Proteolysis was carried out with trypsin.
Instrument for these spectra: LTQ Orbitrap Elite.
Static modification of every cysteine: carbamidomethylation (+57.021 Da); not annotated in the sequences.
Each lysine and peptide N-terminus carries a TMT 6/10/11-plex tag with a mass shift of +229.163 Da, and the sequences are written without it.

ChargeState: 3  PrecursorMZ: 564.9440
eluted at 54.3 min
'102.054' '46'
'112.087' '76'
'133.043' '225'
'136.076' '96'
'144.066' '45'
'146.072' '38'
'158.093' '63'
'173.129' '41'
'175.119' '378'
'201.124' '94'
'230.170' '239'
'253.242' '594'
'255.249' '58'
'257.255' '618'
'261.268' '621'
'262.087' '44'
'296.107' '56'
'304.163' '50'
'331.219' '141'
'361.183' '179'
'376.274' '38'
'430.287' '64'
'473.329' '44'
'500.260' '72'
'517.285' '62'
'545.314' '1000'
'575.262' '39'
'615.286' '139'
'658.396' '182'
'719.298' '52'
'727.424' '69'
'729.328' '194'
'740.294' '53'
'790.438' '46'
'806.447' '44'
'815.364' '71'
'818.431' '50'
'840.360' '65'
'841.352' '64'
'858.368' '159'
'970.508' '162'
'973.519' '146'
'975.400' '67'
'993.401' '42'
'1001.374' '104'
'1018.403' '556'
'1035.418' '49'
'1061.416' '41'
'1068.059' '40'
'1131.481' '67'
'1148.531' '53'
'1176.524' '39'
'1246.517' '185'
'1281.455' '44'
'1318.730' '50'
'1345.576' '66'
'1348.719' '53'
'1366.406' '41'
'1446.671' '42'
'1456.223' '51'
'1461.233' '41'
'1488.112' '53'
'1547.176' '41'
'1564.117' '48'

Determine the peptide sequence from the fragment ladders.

The precursor at m/z 564.9440 with charge 3+ has a neutral mass of 1691.810 Da.

Starting from water plus a proton (19.018), the y series reads from the C-terminus:
y1 175.119: +156.101 = R
y2 304.163: +129.044 = E
y3 361.183: +57.020 = G
y4 517.285: +156.102 = R
y(n) 1035.418: +518.133 = a stretch of undetermined residues
Intact peptide (MH+) less the final y ion: 657.40 = a stretch of undetermined residues

The b series goes from the N-terminus, and its starting value is a proton (1.007):
b1 331.219: +330.212 = T with the terminal +229.16
b2 430.287: +99.068 = V
b3 545.314: +115.027 = D
b4 658.396: +113.082 = L/I
b5 818.431: +160.035 = C(+57.02)

Across the two ladders, b 818.431 to the complement of y 517.285: 358.11 = a stretch of undetermined residues

Result: TVDLC[358.11]RGER, incomplete where a mass is shown. Each L may be isoleucine.

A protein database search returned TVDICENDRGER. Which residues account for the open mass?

The gap of 358.11 is END, calculated 358.112.
The peptide's calculated mass is 1691.810 Da.

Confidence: 99%
Explained peaks: imm. E (102.05), imm. R-NH3 (112.09), imm. C(cam) (133.04), y1-NH3 (158.09), y1 (175.12), intact tag (230.17), y2 (304.16), b1 (331.22), y3 (361.18), b2 (430.29), y4-NH3 (500.26), y4 (517.29), b3 (545.31), y5-NH3 (615.29), b4 (658.40), y6-NH3 (729.33), a5 (790.44), b5 (818.43), y7-NH3 (858.37), y8-NH3 (1018.40), y8 (1035.42), y9-NH3 (1131.48), y10-NH3 (1246.52), y11-NH3 (1345.58)